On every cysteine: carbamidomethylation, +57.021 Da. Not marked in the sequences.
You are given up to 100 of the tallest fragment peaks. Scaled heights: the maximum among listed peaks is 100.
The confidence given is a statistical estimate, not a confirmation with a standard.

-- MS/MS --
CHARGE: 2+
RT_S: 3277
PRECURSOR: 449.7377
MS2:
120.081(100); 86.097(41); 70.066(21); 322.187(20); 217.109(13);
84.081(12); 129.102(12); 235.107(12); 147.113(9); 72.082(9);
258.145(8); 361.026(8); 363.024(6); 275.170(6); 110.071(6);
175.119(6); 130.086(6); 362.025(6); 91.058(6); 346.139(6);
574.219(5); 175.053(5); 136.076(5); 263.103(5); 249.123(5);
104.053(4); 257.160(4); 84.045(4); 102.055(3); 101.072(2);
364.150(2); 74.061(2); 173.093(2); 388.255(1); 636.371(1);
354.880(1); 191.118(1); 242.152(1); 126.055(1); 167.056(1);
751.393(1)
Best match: FDTFIQK, 0.50; or FDTFLQK, 0.50
Mass alone cannot separate the I and L versions.
Precursor neutral mass: 897.461 Da
Assigned peaks, taking the likeliest candidate:
- 74.061: Imm-T
- 84.045: Imm-Q-17
- 84.081: Imm-K-17
- 86.097: Imm-L/I
- 101.072: Imm-Q
- 120.081: Imm-F
- 129.102: y1-18
- 130.086: y1-17
- 147.113: y1
- 235.107: a2
- 242.152: int(IQ)
- 249.123: int(TF)
- 257.160: y2-18
- 258.145: y2-17
- 263.103: b2
- 275.170: y2
- 346.139: b3-18
- 364.150: b3
- 388.255: y3
- 636.371: y5
- 751.393: y6

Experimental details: Source species: Arabidopsis thaliana. Conditions of this sample: strain: Col-0; material: roots; treatment: naphthyl acetic acid; dose: 5 µM; time: 3 days after treatment (17 days growth); medium: 0.3x Murashige and Skoog, 1% sucrose, liquid; extract: anti-GFP co-immunoprecipitation of crosslinked microsomes. The enzyme used for digestion was trypsin. The instrument in this experiment was Q Exactive.